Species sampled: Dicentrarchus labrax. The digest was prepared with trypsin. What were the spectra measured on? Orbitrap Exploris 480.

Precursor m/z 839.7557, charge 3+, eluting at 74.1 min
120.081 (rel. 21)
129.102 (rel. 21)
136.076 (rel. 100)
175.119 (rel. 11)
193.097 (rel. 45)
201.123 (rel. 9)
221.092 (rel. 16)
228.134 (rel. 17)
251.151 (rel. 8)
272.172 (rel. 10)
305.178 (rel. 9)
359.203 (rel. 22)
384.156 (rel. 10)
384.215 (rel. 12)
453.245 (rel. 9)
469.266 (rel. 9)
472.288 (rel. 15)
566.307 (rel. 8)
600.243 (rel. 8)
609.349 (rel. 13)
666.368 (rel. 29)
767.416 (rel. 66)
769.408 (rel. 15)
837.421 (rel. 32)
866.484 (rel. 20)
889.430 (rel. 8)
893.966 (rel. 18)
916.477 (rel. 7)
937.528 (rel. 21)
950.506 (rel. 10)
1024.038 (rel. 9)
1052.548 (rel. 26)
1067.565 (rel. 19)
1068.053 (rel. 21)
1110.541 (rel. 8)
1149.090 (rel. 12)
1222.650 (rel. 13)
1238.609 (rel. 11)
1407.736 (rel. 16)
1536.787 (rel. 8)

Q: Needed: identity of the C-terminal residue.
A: That is arginine (R).

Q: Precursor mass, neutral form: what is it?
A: A neutral mass of 2516.245 Da follows from (m/z − 1.00728) × 3.

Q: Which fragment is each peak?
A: y1 175.119 | y2 272.172 | y3 359.203 | y4 472.288 | y5 609.349 | y5++ 305.178 | y6 666.368 | y7 767.416 | y7++ 384.215 | y8 866.484 | y9 937.528 | y9++ 469.266 | y10 1052.548 | y12 1222.650 | y14 1407.736 | y15 1536.787 | y16++ 837.421 | y17++ 893.966 | y18++ 950.506 | y19++ 1024.038 | y20++ 1067.565 | y21++ 1149.090 | b2 221.092 | b3 384.156 | y4-NH3++ 228.134 | b5-H2O 600.243 | a2 193.097 | int. VT 201.123 | int. LH 251.151 | immonium F 120.081 | immonium Y 136.076

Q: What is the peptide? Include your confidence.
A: GYYSFILHEGQGLDAVTGHISPR
ID confidence: 0.99